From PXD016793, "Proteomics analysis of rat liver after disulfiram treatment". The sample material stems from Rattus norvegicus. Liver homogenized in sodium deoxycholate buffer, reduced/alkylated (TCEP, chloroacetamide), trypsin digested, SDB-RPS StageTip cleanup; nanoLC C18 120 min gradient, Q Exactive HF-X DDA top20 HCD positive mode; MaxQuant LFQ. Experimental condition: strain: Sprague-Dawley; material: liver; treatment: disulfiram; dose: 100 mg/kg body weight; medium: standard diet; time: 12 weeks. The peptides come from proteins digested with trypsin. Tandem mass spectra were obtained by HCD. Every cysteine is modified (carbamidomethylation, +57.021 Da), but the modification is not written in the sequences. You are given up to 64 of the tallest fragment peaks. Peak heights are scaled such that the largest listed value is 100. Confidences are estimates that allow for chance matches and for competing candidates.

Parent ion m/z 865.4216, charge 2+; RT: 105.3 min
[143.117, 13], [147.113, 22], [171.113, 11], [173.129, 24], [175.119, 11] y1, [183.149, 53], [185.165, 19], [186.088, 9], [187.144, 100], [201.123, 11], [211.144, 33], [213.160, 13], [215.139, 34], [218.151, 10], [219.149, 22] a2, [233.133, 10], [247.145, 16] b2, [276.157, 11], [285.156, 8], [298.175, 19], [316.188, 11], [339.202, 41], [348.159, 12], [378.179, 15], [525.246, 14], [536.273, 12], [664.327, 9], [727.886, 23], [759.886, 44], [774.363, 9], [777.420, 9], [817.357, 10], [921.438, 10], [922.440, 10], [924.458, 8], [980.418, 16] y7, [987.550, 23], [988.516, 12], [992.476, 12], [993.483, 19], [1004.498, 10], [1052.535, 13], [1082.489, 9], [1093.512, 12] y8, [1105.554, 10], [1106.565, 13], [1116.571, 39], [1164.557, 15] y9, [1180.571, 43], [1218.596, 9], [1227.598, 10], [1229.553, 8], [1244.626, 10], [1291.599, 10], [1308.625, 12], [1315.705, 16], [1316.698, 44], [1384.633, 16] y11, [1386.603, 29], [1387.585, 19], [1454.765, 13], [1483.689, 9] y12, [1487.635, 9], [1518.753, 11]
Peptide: FVVGYALDYNEHFR (confidence 0.90)
PTMs: none
Elemental formula: C82H112N20O22
Mass error: +1.5 ppm
Explained intensity: 10%
Neutral mass: 1728.829 Da
Probably co-isolated: IVPLQGAQM[+15.9949]LQM[+15.9949]LEK (2+), giving y1 (147.113), b2 (213.160), y2 (276.157), y4 (536.273), y6 (777.420), y7 (924.458), y10 (1180.571), y11 (1308.625)